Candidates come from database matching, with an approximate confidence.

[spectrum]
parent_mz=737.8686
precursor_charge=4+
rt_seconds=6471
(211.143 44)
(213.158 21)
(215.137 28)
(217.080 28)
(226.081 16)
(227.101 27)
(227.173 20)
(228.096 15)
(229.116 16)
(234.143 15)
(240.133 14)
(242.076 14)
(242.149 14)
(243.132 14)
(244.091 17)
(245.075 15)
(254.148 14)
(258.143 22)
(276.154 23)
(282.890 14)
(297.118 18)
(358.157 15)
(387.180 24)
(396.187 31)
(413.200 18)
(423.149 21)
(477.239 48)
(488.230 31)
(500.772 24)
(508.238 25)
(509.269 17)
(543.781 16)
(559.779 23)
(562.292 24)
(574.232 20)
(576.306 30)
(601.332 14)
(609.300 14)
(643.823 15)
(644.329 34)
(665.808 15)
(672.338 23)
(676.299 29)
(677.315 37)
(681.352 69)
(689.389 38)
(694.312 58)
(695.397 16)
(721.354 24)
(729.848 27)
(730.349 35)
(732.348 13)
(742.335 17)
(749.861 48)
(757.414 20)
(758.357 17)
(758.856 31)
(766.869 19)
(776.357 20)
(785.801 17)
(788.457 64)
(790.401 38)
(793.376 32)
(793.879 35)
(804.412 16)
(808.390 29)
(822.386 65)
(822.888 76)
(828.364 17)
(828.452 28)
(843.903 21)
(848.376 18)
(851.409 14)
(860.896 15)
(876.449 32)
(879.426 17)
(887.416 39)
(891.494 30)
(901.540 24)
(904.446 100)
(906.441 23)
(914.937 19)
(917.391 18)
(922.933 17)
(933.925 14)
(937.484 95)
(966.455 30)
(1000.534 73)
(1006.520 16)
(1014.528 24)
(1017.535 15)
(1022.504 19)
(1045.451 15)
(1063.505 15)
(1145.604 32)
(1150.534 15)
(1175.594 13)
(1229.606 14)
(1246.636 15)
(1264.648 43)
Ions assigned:
mz,ion
258.143,y2-H2O
276.154,y2
387.180,b7-H2O^2+
396.187,b7^2+
488.230,y4
509.269,b9^2+
543.781,b10-H2O^2+
644.329,y5
676.299,b6-H2O
694.312,b6
721.354,y12^2+
749.861,y13^2+
757.414,y6
793.376,y14^2+
793.879,b16-H2O^2+
828.452,y7
843.903,y15^2+
851.409,b17-H2O^2+
876.449,a8
887.416,y16^2+
904.446,b8
922.933,y17^2+
966.455,y18^2+
1014.528,y8
1017.535,b9
1175.594,b11
1229.606,y10
Sequence: FRDTSSPLLSASTSGPDSQWAIRPDEK (0.99)
Modified residues: none; Chemical formula: C127H198N36O45; Precursor mass error: +4.8 ppm; Bond coverage: 17 of 26; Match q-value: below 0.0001; Measured neutral mass: 2947.445 Da; Order taken from the database: F1-S6, P16-D17, S18-Q19, P24-D25, E26-K27

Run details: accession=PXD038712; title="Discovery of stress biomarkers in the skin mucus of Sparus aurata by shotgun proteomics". The analysed material came from Sparus aurata. Experimental condition: material: skin mucus; treatment: repeated net-handling. enzyme=trypsin. Instrument of acquisition: Q Exactive.